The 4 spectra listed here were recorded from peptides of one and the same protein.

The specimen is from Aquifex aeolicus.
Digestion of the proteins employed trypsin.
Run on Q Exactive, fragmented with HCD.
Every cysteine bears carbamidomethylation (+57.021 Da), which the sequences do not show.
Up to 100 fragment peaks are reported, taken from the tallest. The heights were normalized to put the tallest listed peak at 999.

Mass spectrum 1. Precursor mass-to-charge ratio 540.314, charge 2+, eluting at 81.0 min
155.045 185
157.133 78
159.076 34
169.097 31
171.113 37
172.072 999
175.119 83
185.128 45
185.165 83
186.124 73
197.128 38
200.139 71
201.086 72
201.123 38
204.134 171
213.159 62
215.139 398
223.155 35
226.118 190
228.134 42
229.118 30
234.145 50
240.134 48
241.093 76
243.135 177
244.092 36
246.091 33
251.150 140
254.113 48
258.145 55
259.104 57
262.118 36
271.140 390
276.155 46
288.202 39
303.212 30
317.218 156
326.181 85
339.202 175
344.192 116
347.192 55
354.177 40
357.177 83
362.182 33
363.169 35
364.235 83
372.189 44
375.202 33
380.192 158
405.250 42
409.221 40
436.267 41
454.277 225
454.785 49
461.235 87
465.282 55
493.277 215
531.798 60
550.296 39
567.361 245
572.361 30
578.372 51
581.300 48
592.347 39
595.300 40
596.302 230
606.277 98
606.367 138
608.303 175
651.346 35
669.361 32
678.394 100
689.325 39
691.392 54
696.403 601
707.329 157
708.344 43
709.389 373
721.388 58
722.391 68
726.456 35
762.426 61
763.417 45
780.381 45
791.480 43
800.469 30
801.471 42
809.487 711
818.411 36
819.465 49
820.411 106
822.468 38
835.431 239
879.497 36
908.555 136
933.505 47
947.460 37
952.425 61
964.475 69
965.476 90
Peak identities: 204.134 [y2 +GK] | 317.218 [y3 +L] | 454.277 [y4 +H] | 567.361 [y5 +L] | 696.403 [y6 +E] | 809.487 [y7 +L] | 405.250 [y7++] | 908.555 [y8 +V] | 454.785 [y8++] | 172.072 [b2 +GN] | 271.140 [b3 +V] | 186.124 [y2-H2O] | 436.267 [y4-H2O] | 678.394 [y6-H2O] | 791.480 [y7-H2O] | 155.045 [b2-NH3] | 254.113 [b3-NH3] | 531.798 [p-NH3++] | 171.113 [internal LG] | 185.165 [internal VL-CO] | 213.159 [internal VL] | 215.139 [internal LE-CO] | 223.155 [internal LH-CO] | 243.135 [internal LE] | 251.150 [internal LH] | 362.182 [internal ELH-H2O] | 364.235 [internal LHL] | 380.192 [internal ELH] | 493.277 [internal LELH]
Peptide: GNVLELHLGK
Estimated probability: 99%

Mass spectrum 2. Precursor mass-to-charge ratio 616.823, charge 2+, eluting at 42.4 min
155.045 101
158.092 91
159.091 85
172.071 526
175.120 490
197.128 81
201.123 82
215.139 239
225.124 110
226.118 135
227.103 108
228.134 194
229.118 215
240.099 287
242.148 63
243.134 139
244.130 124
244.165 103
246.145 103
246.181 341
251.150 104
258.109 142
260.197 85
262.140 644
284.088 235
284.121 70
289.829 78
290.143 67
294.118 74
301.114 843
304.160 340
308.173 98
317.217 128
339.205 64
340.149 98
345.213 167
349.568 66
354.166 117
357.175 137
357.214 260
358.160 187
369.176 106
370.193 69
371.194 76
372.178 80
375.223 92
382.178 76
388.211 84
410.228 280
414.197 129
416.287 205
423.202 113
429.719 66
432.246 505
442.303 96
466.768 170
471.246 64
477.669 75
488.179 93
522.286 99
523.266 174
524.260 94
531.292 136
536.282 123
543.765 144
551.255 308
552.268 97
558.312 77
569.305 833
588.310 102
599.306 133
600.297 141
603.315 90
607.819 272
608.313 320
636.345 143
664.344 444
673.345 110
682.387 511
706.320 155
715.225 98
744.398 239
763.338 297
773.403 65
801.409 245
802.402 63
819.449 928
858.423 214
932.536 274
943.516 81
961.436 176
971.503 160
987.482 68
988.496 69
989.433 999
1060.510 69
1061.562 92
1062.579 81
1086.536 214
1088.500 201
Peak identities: 262.140 [y2 +DK] | 375.223 [y3 +I] | 432.246 [y4 +G] | 569.305 [y5 +H] | 682.387 [y6 +I] | 819.449 [y7 +H] | 410.228 [y7++] | 932.536 [y8 +I] | 466.768 [y8++] | 1061.562 [y9 +E] | 531.292 [y9++] | 588.310 [y10++ +N] | 172.071 [b2 +GN] | 301.114 [b3 +E] | 414.197 [b4 +I] | 551.255 [b5 +H] | 664.344 [b6 +I] | 801.409 [b7 +H] | 858.423 [b8 +G] | 429.719 [b8++] | 971.503 [b9 +I] | 1086.536 [b10 +D] | 543.765 [b10++] | 244.130 [y2-H2O] | 357.214 [y3-H2O] | 552.268 [y5-NH3] | 522.286 [y9-H2O++] | 155.045 [b2-NH3] | 284.088 [b3-NH3] | 523.266 [a5] | 636.345 [a6] | 773.403 [a7] | 943.516 [a9] | 607.819 [p-H2O++] | 608.313 [p-NH3++] | 201.123 [internal ID-CO] | 215.139 [internal EI-CO] | 225.124 [internal EI-H2O] | 229.118 [internal ID] | 243.134 [internal EI] | 251.150 [internal IH] | 308.173 [internal IHG] | 357.175 [internal NEI] | 388.211 [internal HIH] | 423.202 [internal HGID]
Peptide: GNEIHIHGIDK
Estimated probability: 99%
Probable second peptide in the scan: TRDEGFGPEVK [z=2] - 246.181 [y2] | 706.320 [b6] | 763.338 [b7] | 989.433 [b9] | 1088.500 [b10]

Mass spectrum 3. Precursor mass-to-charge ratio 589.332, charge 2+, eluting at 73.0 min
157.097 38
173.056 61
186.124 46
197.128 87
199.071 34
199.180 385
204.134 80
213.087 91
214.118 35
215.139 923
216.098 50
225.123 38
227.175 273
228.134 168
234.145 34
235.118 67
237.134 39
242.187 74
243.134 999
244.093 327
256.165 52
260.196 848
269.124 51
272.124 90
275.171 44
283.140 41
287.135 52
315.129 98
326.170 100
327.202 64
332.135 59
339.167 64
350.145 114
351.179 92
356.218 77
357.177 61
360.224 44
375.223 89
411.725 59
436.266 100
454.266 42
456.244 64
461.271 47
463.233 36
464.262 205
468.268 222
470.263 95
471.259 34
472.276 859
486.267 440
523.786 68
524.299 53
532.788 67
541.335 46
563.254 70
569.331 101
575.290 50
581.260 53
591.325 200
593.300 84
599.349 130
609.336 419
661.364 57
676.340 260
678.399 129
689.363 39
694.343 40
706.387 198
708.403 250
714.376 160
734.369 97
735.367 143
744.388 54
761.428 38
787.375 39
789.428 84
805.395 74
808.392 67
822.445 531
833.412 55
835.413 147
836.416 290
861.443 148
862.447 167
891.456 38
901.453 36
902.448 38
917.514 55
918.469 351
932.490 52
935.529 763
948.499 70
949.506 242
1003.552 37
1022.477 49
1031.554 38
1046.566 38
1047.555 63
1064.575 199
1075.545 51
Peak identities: 260.196 [y2 +IK] | 375.223 [y3 +D] | 472.276 [y4 +P] | 609.336 [y5 +H] | 708.403 [y6 +V] | 822.445 [y7 +N] | 411.725 [y7++] | 935.529 [y8 +L] | 468.268 [y8++] | 1064.575 [y9 +E] | 532.788 [y9++] | 243.134 [b2 +LE] | 356.218 [b3 +L] | 470.263 [b4 +N] | 569.331 [b5 +V] | 706.387 [b6 +H] | 918.469 [b8 +PD] | 1031.554 [b9 +I] | 242.187 [y2-H2O] | 454.266 [y4-H2O] | 591.325 [y5-H2O] | 917.514 [y8-H2O] | 1046.566 [y9-H2O] | 1047.555 [y9-NH3] | 523.786 [y9-H2O++] | 225.123 [b2-H2O] | 689.363 [b6-NH3] | 215.139 [a2] | 541.335 [a5] | 1003.552 [a9] | 186.124 [internal NV-CO] | 213.087 [internal PD] | 214.118 [internal NV] | 228.134 [internal LN] | 235.118 [internal HP] | 237.134 [internal VH] | 326.170 [internal PDI] | 327.202 [internal LNV] | 339.167 [internal ELN-H2O] | 350.145 [internal HPD] | 351.179 [internal NVH] | 357.177 [internal ELN] | 456.244 [internal ELNV] | 463.233 [internal HPDI] | 464.262 [internal LNVH]
Peptide: LELNVHPDIK
Estimated probability: 99%
Probable second peptide in the scan: GDAAFDIPNAGK [z=2] - 173.056 [b2] | 204.134 [y2] | 244.093 [b3] | 275.171 [y3] | 315.129 [b4] | 486.267 [y5] | 599.349 [y6] | 714.376 [y7] | 861.443 [y8]

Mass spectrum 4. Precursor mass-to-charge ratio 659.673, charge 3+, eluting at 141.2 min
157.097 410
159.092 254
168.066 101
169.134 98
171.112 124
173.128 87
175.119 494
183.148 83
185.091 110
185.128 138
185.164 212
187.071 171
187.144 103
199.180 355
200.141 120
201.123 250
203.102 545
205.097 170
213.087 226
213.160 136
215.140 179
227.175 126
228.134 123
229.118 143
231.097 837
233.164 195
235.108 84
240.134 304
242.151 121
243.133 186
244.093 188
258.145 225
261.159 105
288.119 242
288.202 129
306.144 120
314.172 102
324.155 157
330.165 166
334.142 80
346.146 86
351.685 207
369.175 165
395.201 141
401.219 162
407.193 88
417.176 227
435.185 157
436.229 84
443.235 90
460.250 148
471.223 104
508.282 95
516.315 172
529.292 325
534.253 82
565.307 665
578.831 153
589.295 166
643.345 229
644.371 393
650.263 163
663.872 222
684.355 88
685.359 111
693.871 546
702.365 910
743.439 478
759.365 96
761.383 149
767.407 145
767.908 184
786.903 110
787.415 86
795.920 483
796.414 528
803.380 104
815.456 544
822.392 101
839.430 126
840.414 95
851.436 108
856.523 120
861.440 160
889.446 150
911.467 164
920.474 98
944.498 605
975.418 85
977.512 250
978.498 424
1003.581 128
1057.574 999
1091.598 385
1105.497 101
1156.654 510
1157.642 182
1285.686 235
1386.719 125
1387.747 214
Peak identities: 175.119 [y1 +R] | 395.201 [y3 +GY] | 508.282 [y4 +L] | 565.307 [y5 +G] | 702.365 [y6 +H] | 351.685 [y6++] | 815.456 [y7 +I] | 944.498 [y8 +E] | 1057.574 [y9 +L] | 529.292 [y9++] | 1156.654 [y10 +V] | 578.831 [y10++] | 1285.686 [y11 +E] | 643.345 [y11++] | 1386.719 [y12 +T] | 693.871 [y12++] | 767.407 [y13++ +F] | 795.920 [y14++ +G] | 157.097 [b2 +GV] | 258.145 [b3 +T] | 685.359 [y12-NH3++] | 786.903 [y14-H2O++] | 787.415 [y14-NH3++] | 851.436 [y15-H2O++] | 240.134 [b3-H2O] | 369.175 [b4-H2O] | 171.112 [internal GL] | 173.128 [internal VT-CO] | 185.164 [internal VL-CO] | 187.071 [internal EG] | 201.123 [internal VT] | 203.102 [internal TE-CO] | 205.097 [internal GF] | 213.087 [internal TE-H2O] | 213.160 [internal VL] | 215.140 [internal LE-CO] | 228.134 [internal GLG] | 229.118 [internal EV] | 231.097 [internal TE] | 243.133 [internal LE] | 288.119 [internal TEG] | 306.144 [internal GFT] | 330.165 [internal VTE] | 334.142 [internal EGF] | 435.185 [internal TEGF] | 767.908 [y13++ iso1]
Peptide: GVTEGFTEVLEIHGLGYR
Estimated probability: 99%

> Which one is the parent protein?
Large ribosomal subunit protein uL6 (rplF, O67565).

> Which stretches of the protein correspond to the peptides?
LELNVHPDIK (35-44), GVTEGFTEVLEIHGLGYR (82-99), GNVLELHLGK (104-113), GNEIHIHGIDK (131-141).

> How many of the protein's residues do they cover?
Out of 183 residues, 49; that is 27%.